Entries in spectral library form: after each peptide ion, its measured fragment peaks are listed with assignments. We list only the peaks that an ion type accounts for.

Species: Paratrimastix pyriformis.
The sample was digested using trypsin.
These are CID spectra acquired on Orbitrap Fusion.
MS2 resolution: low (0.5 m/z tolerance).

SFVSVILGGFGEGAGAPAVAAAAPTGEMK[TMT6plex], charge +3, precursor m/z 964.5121
• 376.4 — 4.7 <y1>,
• 446.3 — 13.8 <y6(2+)>,
• 481.8 — 3.5 <y7(2+)>,
• 507.3 — 6.9 <y2>,
• 520.2 — 2.6 <b5>,
• 633.3 — 3.8 <b6>,
• 693.3 — 6.4 <y4>,
• 694.5 — 3.1 <y4 isotope>,
• 728.4 — 2.6 <b7-H2O>,
• 746.5 — 4.2 <b7>,
• 747.6 — 1.4 <b7 isotope>,
• 757.5 — 2.8 <y14(2+)>,
• 786.1 — 5.5 <y15(2+)>,
• 803.4 — 2.4 <b8>,
• 804.3 — 1.5 <b8 isotope>,
• 859.2 — 10.9 <b19(2+)>,
• 873.6 — 3.7 <y6-H2O>,
• 891.4 — 100.0 <y6>,
• 892.6 — 46.6 <y6 isotope>,
• 894.6 — 15.8 <b20(2+)>,
• 914.6 — 3.6 <y18(2+)>,
• 930.3 — 15.0 <b21(2+)>,
• 943.1 — 5.6 <y19(2+)>,
• 944.5 — 6.9 <y7-H2O>,
• 1001.4 — 47.4 <b23(2+)>,
• 1007.6 — 5.2 <b10>,
• 1033.5 — 6.3 <y8>,
• 1034.5 — 3.9 <y8 isotope>,
• 1045.3 — 3.0 <y21(2+)>,
• 1064.6 — 3.5 <b11>,
• 1065.6 — 1.6 <b11 isotope>,
• 1074.0 — 10.6 <y22(2+)>,
• 1104.6 — 3.1 <y9>,
• 1193.8 — 6.2 <b12>,
• 1194.7 — 3.5 <b12 isotope>,
• 1250.7 — 2.6 <b13>,
• 1251.7 — 1.5 <b13 isotope>,
• 1256.7 — 2.2 <y11-H2O>,
• 1321.7 — 7.0 <b14>,
• 1322.8 — 6.8 <b14 isotope>,
• 1378.7 — 1.7 <b15>,
• 1449.8 — 12.2 <b16>,
• 1450.8 — 10.7 <b16 isotope>
Match confidence: very strong

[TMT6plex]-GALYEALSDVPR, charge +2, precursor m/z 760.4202
• 255.2 — 5.0 <y2-NH3>,
• 272.2 — 6.5 <y2>,
• 287.2 — 4.2 <b1>,
• 330.4 — 5.6 <a2>,
• 353.3 — 3.0 <y3-H2O>,
• 358.3 — 9.2 <b2>,
• 371.3 — 58.6 <y3>,
• 443.3 — 4.7 <a3>,
• 471.3 — 18.3 <b3>,
• 472.3 — 1.2 <b3 isotope>,
• 486.2 — 2.1 <y4>,
• 606.3 — 3.7 <a4>,
• 634.3 — 12.9 <b4>,
• 686.5 — 3.0 <y6>,
• 687.6 — 1.2 <y6 isotope>,
• 751.4 — 14.1 <p-H2O(2+)>,
• 763.4 — 4.1 <b5>,
• 834.5 — 15.2 <b6>,
• 886.5 — 8.5 <y8>,
• 947.5 — 12.5 <b7>,
• 1034.6 — 4.2 <b8>,
• 1049.7 — 16.1 <y9>,
• 1131.7 — 5.5 <b9-H2O>,
• 1149.8 — 100.0 <b9>,
• 1162.7 — 8.2 <y10>,
• 1233.8 — 4.0 <y11>,
• 1248.8 — 17.9 <b10>
Match confidence: very strong

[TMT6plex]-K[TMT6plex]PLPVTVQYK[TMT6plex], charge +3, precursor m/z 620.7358
• 294.3 — 12.6 <b1(2+)>,
• 376.4 — 47.9 <y1>,
• 377.3 — 6.7 <y1 isotope>,
• 399.4 — 49.1 <b3(2+)>,
• 497.4 — 69.9 <b5(2+)>,
• 532.3 — 15.2 <y7(2+)>,
• 539.2 — 100.0 <y2>,
• 540.4 — 5.2 <y2 isotope>,
• 547.9 — 79.6 <b6(2+)>,
• 587.4 — 24.8 <b1>,
• 588.4 — 43.0 <b7-H2O(2+) or y8(2+)>,
• 597.3 — 60.2 <b7(2+)>,
• 614.9 — 39.8 <p-H2O(3+)>,
• 649.4 — 6.4 <y3-H2O>,
• 650.4 — 12.6 <y3-NH3>,
• 661.5 — 79.1 <b8(2+)>,
• 667.5 — 70.4 <y3>,
• 742.9 — 35.0 <b9(2+)>,
• 748.5 — 12.4 <y4-H2O>,
• 766.4 — 30.2 <y4>,
• 769.6 — 3.4 <a3>,
• 797.6 — 16.5 <b3>,
• 867.5 — 36.8 <y5>,
• 868.7 — 5.5 <y5 isotope>,
• 966.5 — 4.4 <y6>,
• 993.8 — 11.0 <b5>,
• 1063.8 — 24.2 <y7>,
• 1094.8 — 8.4 <b6>,
• 1193.9 — 5.3 <b7>,
• 1273.9 — 5.1 <y9>
Match confidence: very strong